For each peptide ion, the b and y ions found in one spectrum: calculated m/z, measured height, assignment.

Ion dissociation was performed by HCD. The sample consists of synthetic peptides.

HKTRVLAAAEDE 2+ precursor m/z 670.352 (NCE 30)
148.060	120	y1
263.087	340	y2
266.161	210	b2
368.235	30	b6^2
392.130	90	y3
403.753	90	b7^2
439.272	300	b8^2
463.167	110	y4
474.791	460	b9^2
523.310	40	b4
534.204	50	y5
539.312	719	b10^2
596.825	999	b11^2
601.822	50	y11^2
605.241	50	y6
622.378	40	b5
735.462	160	b6
806.500	180	b7
877.537	220	b8
948.574	200	b9
1074.543	330	y10
1077.616	250	b10
1192.643	60	b11
1202.638	100	y11

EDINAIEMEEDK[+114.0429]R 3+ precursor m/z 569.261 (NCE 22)
175.119	50	y1
209.132	80	y2^2
245.077	140	b2
331.167	40	y4^2
358.161	50	b3
395.688	60	y5^2
417.257	150	y2
461.208	270	y6^2
472.204	20	b4
525.730	679	y7^2
532.284	130	y3
543.241	100	b5
582.272	789	y8^2
617.790	799	y9^2
656.325	60	b6
661.326	220	y4
674.812	999	y10^2
731.354	300	y11^2
785.368	70	b7
788.867	80	y12^2
790.369	240	y5
916.408	10	b8
921.409	210	y6
1045.451	20	b9
1050.452	190	y7
1163.536	20	y8

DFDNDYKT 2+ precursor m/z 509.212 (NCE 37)
120.066	539	y1
248.160	999	y2
263.103	629	b2
378.130	120	b3
411.224	370	y3
492.173	80	b4
526.251	150	y4
607.199	60	b5
640.294	200	y5
755.321	639	y6

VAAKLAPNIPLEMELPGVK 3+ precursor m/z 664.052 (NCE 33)
147.113	90	y1
171.113	140	b2
242.150	20	b3
246.181	20	y2
303.203	30	y3
326.213	110	b7^2
370.245	60	b4
383.235	110	b8^2
400.255	999	y4
439.777	50	b9^2
483.329	160	b5
488.303	20	b10^2
513.340	240	y5
554.366	450	b6
556.805	490	y10^2
642.382	150	y6
651.419	30	b7
765.462	949	b8
773.423	350	y7
878.546	480	b9
902.465	649	y8
1015.549	370	y9
1112.602	729	y10

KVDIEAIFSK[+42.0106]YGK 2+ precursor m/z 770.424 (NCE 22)
147.113	70	y1
204.134	260	y2
228.171	220	b2
343.198	330	b3
367.198	240	y3
456.282	380	b4
537.303	80	y4
585.324	310	b5
624.335	330	y5
656.361	260	b6
769.445	549	b7
771.404	839	y6
884.488	470	y7
916.514	310	b8
955.525	450	y8
1084.567	649	y9
1173.651	230	b10
1197.651	400	y10
1312.678	999	y11
1336.715	260	b11
1393.736	70	b12
1411.747	519	y12

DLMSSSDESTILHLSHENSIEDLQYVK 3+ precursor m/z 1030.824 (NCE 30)
147.113	90	y1
229.118	999	b2
246.181	90	y2
360.159	190	b3
409.245	160	y3
447.191	90	b4
537.303	110	y4
650.387	240	y5
737.862	30	y12^2
765.414	80	y6
781.378	30	y13^2
837.920	30	y14^2
894.457	130	y7
906.450	190	y15^2
962.992	210	y16^2
1007.541	30	y8
1019.534	100	y17^2
1070.058	110	y18^2
1094.573	70	y9
1113.574	170	y19^2
1178.095	120	y20^2
1208.616	80	y10
1235.608	160	y21^2
1279.125	180	y22^2
1322.641	240	y23^2
1337.658	70	y11
1366.156	370	y24^2
1431.677	90	y25^2
1474.717	90	y12
1561.749	110	y13
1674.833	60	y14

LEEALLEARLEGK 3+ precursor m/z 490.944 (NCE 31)
147.113	230	y1
204.134	350	y2
243.134	629	b2
333.177	40	y3
337.203	70	y6^2
372.177	90	b3
401.725	100	y7^2
443.214	90	b4
446.261	40	y4
458.267	310	y8^2
514.809	400	y9^2
550.327	450	y10^2
556.298	30	b5
602.362	60	y5
614.848	999	y11^2
662.859	30	b12^2
673.399	340	y6
679.370	549	y12^2
802.442	529	y7
915.526	470	y8
1025.563	100	b9
1028.610	120	y9
1099.647	60	y10

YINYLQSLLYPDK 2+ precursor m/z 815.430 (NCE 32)
147.113	100	y1
262.140	130	y2
277.155	350	b2
359.193	999	y3
391.198	619	b3
522.256	500	y4
554.261	140	b4
635.340	130	y5
667.345	40	b5
748.424	70	y6
795.404	20	b6
835.456	240	y7
882.436	20	b7
963.515	290	y8
995.520	50	b8
1076.599	300	y9
1108.604	10	b9
1239.662	140	y10
1353.705	350	y11
1466.789	10	y12

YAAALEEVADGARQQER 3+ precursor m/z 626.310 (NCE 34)
175.119	170	y1
235.108	569	b2
304.162	20	y2
306.145	320	b3
377.182	70	b4
422.723	909	y7^2
432.220	10	y3
480.236	40	y8^2
515.755	70	y9^2
560.279	40	y4
565.289	180	y10^2
629.810	340	y11^2
694.332	599	y12^2
750.874	659	y13^2
786.392	529	y14^2
787.384	140	b15^2
821.911	999	y15^2
844.438	100	y7
857.429	360	y16^2
1030.502	10	y9

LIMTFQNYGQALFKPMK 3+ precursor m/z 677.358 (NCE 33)
147.113	270	y1
227.175	869	b2
278.153	50	y2
375.206	999	y3
503.301	320	y4
510.289	40	y9^2
648.842	60	y11^2
650.369	220	y5
712.871	200	y12^2
763.453	230	y6
828.434	50	b14^2
834.491	320	y7
836.929	230	y14^2
848.433	70	b7
876.961	160	b15^2
902.450	400	y15^2
1019.571	589	y9
1182.634	250	y10
1296.677	270	y11

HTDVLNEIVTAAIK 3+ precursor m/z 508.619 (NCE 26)
147.113	30	y1
239.114	20	b2
260.197	30	y2
283.650	50	b5^2
301.697	40	y6^2
331.234	40	y3
340.672	40	b6^2
354.141	30	b3
358.239	30	y7^2
402.271	80	y4
405.193	140	b7^2
453.209	310	b4
503.319	350	y5
566.293	280	b5
602.387	999	y6
680.336	250	b6
715.471	290	y7
809.379	559	b7
844.514	90	y8
922.463	70	b8
958.557	60	y9

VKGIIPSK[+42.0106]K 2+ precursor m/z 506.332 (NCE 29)
147.113	30	y1
228.171	210	b2
285.192	20	b3
317.218	40	y2
398.276	50	b4
404.250	30	y3
456.797	509	y8^2
501.303	759	y4
511.360	80	b5
614.387	270	y5
727.471	60	y6
784.493	999	y7
865.551	20	b8
912.588	30	y8

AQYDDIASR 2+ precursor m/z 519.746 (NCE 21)
200.103	639	b2
262.151	30	y2
333.188	70	y3
363.166	70	b3
420.198	30	y7^2
446.272	40	y4
478.193	20	b4
484.228	70	y8^2
561.299	50	y5
593.220	10	b5
676.326	190	y6
706.304	20	b6
777.341	10	b7
839.389	999	y7